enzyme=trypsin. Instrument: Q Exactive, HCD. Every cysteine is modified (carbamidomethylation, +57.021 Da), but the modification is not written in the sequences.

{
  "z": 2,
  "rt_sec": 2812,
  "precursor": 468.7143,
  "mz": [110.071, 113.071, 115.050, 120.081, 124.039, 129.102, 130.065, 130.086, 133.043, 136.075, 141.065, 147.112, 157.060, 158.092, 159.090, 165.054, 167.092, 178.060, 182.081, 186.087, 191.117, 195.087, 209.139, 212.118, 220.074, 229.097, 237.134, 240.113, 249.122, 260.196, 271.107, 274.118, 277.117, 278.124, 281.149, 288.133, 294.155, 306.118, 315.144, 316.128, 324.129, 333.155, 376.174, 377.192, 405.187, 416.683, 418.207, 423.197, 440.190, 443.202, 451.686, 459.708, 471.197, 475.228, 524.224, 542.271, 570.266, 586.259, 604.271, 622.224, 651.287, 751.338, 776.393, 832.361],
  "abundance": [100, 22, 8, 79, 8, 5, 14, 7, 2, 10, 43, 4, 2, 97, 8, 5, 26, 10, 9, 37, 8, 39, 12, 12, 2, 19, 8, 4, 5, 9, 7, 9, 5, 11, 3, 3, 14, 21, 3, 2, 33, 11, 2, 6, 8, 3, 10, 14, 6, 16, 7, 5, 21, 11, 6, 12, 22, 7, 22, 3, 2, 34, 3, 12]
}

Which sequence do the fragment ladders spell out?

The precursor is at m/z 468.7143, its charge is 2+, and its neutral mass is 935.414 Da.

y-ion ladder, read starting at the C-terminus, from H2O plus a proton (19.018):
y1 182.081: +163.063 = Y
y2 281.149: +99.068 = V
y3 418.207: +137.058 = H
y4 475.228: +57.021 = G
y5 604.271: +129.043 = E
y6 751.338: +147.067 = F
Last y ion to MH+: 185.08 = a gap that may be A + N, or G + Q (this step gives no order)

With a proton (1.007) as the starting point, the b ladder from the N-terminus reads:
b2 186.087: +185.080 = a gap that may be A + N, or G + Q (this step gives no order)
b3 333.155: +147.068 = F

Reading, N- to C-terminus: (185.080 Da)FEGHVY (unresolved stretches are given as masses).

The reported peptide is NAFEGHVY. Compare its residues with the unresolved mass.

The gap of 185.080 is NA, calculated 185.080.
The peptide's calculated mass is 935.414 Da.

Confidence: 99%
Ions assigned: 182.08 -> y1+, 281.15 -> y2+, 418.21 -> y3+, 475.23 -> y4+, 604.27 -> y5+, 751.34 -> y6+, 376.17 -> y6++, 186.09 -> b2+, 333.16 -> b3+, 586.26 -> y5-H2O+, 315.14 -> b3-H2O+, 316.13 -> b3-NH3+, 158.09 -> a2+, 459.71 -> precursor-H2O++, 167.09 -> int. GH-CO, 195.09 -> int. GH, 209.14 -> int. HV-CO, 237.13 -> int. HV, 249.12 -> int. FE-CO, 277.12 -> int. FE, 294.16 -> int. GHV, 306.12 -> int. EGH-H2O, 324.13 -> int. EGH, 423.20 -> int. EGHV, 471.20 -> int. FEGH, 110.07 -> Imm-H, 120.08 -> Imm-F, 136.08 -> Imm-Y